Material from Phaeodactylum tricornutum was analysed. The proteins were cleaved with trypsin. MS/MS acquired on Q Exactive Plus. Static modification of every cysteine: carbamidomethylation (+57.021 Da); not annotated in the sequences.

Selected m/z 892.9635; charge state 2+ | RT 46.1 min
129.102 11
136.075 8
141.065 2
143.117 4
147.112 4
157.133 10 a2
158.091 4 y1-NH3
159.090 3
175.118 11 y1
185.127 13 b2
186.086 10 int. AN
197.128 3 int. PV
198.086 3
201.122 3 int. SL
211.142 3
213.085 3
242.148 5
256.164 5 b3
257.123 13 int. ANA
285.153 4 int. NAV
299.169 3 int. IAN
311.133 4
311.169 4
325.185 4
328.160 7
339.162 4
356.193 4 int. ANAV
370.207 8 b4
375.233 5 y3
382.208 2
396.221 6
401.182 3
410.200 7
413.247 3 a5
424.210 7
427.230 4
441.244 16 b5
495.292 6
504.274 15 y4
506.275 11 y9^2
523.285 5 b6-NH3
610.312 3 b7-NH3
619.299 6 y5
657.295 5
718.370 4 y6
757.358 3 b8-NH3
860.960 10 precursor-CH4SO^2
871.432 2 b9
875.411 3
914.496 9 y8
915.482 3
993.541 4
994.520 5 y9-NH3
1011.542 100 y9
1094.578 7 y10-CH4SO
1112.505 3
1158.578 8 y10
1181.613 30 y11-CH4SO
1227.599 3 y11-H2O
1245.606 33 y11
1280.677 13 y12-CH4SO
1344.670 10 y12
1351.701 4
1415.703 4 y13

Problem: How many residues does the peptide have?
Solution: Length: 17 residues.

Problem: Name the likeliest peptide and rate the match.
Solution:
#1 AIANAVSM[Oxidation]PPVVDESLR, 0.99

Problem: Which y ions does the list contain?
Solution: y1, y3, y4, y5, y6, y8, y9, y10, y11, y12 and y13.

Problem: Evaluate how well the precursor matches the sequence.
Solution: We calculate m/z 892.9642, so the error is -0.8 ppm.

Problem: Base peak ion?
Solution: m/z 1011.542: y9, the last 9 residues (PPVVDESLR), charge 1+.